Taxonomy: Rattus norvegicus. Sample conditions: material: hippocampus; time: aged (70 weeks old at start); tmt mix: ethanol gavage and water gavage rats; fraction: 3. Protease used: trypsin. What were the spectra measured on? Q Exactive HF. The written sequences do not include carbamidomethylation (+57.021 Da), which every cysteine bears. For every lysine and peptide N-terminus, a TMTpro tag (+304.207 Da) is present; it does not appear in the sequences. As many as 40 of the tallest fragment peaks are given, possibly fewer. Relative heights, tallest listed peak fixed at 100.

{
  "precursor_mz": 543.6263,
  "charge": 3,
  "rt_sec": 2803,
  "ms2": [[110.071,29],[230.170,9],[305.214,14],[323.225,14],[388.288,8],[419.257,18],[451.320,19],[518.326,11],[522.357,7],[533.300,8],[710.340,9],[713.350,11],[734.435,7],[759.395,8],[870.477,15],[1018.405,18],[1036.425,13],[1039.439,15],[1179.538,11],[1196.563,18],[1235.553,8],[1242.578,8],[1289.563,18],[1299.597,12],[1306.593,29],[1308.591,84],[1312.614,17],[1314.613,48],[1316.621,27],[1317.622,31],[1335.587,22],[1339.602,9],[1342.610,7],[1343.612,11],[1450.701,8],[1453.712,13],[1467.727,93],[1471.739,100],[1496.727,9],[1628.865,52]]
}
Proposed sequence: none found
Measured neutral mass: 1627.857 Da